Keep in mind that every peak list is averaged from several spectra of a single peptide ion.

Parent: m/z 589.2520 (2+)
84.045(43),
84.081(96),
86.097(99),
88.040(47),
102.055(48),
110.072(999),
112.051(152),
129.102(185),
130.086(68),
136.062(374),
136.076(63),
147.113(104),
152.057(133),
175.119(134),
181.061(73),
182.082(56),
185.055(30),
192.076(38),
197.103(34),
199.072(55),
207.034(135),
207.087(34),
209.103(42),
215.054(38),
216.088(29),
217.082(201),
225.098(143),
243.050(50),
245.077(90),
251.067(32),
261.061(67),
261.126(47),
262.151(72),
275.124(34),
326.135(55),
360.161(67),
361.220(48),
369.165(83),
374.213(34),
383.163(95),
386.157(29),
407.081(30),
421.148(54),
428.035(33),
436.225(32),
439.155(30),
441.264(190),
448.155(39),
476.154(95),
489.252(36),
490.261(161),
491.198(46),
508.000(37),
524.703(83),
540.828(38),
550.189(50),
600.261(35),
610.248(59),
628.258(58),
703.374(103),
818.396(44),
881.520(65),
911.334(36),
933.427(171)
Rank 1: DEN[Deamidated]DNVEVSR
Confidence: 99%
Mods: deamidation on N3
Chemical formula: C45H72N14O23
Monoisotopic mass: 1176.4895 Da
Backbone bonds with an ion: 7 of 9
Taxon: Escherichia coli
Order not fixed by the main ion series: D1-E2, N5-V6
Annotation:
84.045: imm E-18
88.040: a1
102.055: imm E
175.119: y1
217.082: a2
245.077: b2
262.151: y2
361.220: y3
490.261: y4
703.374: y6
818.396: y7
933.427: y8

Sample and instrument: Biological source: Escherichia coli. For these spectra the fragmentation method was HCD.